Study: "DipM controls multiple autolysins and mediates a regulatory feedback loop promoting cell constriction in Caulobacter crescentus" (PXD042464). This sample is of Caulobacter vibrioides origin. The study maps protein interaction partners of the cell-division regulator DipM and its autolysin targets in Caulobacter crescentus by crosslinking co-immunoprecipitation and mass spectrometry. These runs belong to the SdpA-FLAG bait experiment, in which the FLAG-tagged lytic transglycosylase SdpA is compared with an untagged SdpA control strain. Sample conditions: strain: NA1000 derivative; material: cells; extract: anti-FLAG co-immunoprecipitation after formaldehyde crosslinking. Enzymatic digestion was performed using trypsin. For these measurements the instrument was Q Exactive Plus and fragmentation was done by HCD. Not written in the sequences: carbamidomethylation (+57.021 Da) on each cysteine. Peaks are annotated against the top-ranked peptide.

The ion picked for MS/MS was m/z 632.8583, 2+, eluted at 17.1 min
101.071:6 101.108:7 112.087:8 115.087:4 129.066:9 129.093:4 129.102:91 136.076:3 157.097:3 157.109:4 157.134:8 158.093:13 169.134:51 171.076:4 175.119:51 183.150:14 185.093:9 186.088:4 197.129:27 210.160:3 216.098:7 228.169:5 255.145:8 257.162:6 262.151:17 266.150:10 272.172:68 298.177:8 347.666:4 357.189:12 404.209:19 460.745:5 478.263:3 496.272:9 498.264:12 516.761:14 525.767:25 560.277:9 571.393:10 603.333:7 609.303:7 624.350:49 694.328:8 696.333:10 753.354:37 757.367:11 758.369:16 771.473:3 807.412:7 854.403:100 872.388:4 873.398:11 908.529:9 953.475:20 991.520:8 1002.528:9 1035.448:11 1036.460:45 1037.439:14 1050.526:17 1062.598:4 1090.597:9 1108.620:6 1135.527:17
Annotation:
* 112.09 = imm R-NH3
* 157.11 = y1-H2O
* 158.09 = y1-NH3
* 175.12 = y1
* 257.16 = y2-NH3
* 347.67 = b6^2
* 357.19 = b3
* 404.21 = b7^2
* 460.75 = b8^2
* 496.27 = b9^2
* 571.39 = y5
* 624.35 = prec-NH3^2
* 694.33 = b6
* 771.47 = y7
* 807.41 = b7
* 908.53 = y8
* 991.52 = b9
* 1090.60 = b10
* 1108.62 = y10
Peptide call: RAEHAELIAVR
ID confidence: 99%
Modifications: none; Molecular formula: C54H93N19O16; Precursor mass error: -2.1 ppm; Species: Caulobacter vibrioides
Looks chimeric with: GASPVTGSMTTTR (2+), giving b2 129.07, b3 216.10, y4 478.26, y5 609.30, y6 696.33, y7 753.35, y8 854.40, y9 953.48, y10 1050.53